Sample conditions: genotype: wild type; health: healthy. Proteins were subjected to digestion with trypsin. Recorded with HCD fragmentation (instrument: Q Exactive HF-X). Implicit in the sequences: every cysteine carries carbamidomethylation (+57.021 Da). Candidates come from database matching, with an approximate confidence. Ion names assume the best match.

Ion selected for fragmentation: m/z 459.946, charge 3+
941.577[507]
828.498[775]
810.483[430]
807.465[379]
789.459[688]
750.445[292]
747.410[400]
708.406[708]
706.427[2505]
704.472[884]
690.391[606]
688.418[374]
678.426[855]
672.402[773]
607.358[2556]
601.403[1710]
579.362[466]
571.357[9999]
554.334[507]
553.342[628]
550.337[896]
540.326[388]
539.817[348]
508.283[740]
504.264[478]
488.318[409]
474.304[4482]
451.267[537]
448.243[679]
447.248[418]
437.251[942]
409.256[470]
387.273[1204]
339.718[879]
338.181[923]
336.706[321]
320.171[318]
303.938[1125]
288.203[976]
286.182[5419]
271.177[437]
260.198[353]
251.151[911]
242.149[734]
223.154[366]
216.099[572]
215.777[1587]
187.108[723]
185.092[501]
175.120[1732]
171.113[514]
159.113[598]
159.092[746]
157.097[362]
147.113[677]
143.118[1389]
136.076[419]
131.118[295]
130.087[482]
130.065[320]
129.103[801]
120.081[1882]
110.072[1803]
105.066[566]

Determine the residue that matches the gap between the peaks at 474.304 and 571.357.
A difference of 97.053 is observed; it matches proline (P), residue mass 97.053.

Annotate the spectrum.
110.072: H immonium, 129.103: int GV-CO, 143.118: int LG-CO, 157.097: int GV, 159.113: a2, 171.113: int LG, 175.120: y1, 185.092: int PS, 187.108: b2, 223.154: int LH-CO, 251.151: int LH, 271.177: y2-NH3, 286.182: y5(2+), 288.203: y2, 320.171: int SLH-H2O, 336.706: y6(2+), 338.181: int SLH, 387.273: y3, 409.256: a4, 437.251: b4, 451.267: int SLHL, 474.304: y4, 539.817: y10(2+), 550.337: b5, 553.342: y5-H2O, 554.334: y5-NH3, 571.357: y5, 579.362: a6, 607.358: b6, 672.402: y6, 678.426: a7, 688.418: b7-H2O, 706.427: b7, 789.459: b8-H2O, 807.465: b8, 810.483: y8-H2O, 828.498: y8, 941.577: y9

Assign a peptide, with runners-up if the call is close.
VSLHLGVTPSVLR
Est. probability: 99%

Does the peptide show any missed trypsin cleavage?
No.

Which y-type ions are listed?
y1, y2, y3, y4, y5, y6, y8, y9 and y10.

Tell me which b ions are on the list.
b2, b4, b5, b6, b7 and b8.